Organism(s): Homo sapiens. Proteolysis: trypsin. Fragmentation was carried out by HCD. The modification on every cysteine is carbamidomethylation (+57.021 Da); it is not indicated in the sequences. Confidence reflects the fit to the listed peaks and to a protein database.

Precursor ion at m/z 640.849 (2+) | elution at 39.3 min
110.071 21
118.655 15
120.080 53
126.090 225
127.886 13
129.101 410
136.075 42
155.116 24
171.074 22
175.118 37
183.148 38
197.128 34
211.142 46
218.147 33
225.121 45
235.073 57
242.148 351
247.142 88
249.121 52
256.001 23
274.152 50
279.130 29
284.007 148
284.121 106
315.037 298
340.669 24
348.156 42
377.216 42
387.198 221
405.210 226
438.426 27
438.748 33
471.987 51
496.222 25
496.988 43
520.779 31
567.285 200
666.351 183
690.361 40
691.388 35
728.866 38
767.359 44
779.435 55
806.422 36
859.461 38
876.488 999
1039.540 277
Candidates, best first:
- [Acetyl]-AKYPIVGYTAR [almost certain, 99%]
Bond coverage: 6 of 10 | Source protein: Neudesin (NENF, Q9UMX5) | Protein positions: 135-145 | Order not shown by the fragments: A1-K2, G7-A10
Peak assignments: 136.075 Y immonium, 175.118 y1, 183.148 PI-CO internal, 211.142 PI internal, 225.121 b2-NH3, 242.148 b2, 377.216 a3, 387.198 b3-H2O, 405.210 b3, 438.748 y8²⁺, 567.285 y5, 666.351 y6, 779.435 y7, 859.461 y8-NH3, 876.488 y8, 1039.540 y9